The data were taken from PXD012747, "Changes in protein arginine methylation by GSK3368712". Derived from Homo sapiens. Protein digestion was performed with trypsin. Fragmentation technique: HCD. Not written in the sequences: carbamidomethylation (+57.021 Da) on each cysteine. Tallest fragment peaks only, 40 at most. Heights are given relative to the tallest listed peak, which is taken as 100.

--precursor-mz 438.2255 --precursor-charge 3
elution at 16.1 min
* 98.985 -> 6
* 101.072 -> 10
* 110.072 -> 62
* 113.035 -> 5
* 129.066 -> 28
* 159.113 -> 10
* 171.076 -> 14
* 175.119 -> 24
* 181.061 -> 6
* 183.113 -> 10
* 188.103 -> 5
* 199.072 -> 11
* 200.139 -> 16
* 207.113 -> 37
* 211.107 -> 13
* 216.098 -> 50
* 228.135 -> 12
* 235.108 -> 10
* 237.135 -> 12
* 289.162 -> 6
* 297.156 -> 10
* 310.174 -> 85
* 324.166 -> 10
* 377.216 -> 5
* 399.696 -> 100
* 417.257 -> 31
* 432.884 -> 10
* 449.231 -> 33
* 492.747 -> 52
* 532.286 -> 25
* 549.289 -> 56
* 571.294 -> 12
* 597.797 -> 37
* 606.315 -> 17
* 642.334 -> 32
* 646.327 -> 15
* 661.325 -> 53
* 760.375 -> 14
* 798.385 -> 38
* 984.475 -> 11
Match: TNLSVHEDKNR (99%)
Modifications: none | Calculated mass: 1311.6531 Da | Bonds covered: 10 of 10 | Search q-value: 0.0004 | Precursor neutral mass: 1311.655 Da | Residues the ladder does not order: none
Fragment matches:
* 98.985 -> 6 unknown
* 101.072 -> 10 unknown
* 110.072 -> 62 imm H
* 113.035 -> 5 unknown
* 129.066 -> 28 unknown
* 159.113 -> 10 unknown
* 171.076 -> 14 unknown
* 175.119 -> 24 y1
* 181.061 -> 6 unknown
* 183.113 -> 10 unknown
* 188.103 -> 5 a2
* 199.072 -> 11 b2-17
* 200.139 -> 16 internal NL-28
* 207.113 -> 37 unknown
* 211.107 -> 13 unknown
* 216.098 -> 50 b2
* 228.135 -> 12 internal NL
* 235.108 -> 10 unknown
* 237.135 -> 12 internal VH
* 289.162 -> 6 y2
* 297.156 -> 10 unknown
* 310.174 -> 85 unknown
* 324.166 -> 10 internal SVH
* 377.216 -> 5 unknown
* 399.696 -> 100 y6(2+)
* 417.257 -> 31 y3
* 432.884 -> 10 unknown
* 449.231 -> 33 y7(2+)
* 492.747 -> 52 y8(2+)
* 532.286 -> 25 y4
* 549.289 -> 56 y9(2+)
* 571.294 -> 12 unknown
* 597.797 -> 37 y10-17(2+)
* 606.315 -> 17 y10(2+)
* 642.334 -> 32 unknown
* 646.327 -> 15 unknown
* 661.325 -> 53 y5
* 760.375 -> 14 unknown
* 798.385 -> 38 y6
* 984.475 -> 11 unknown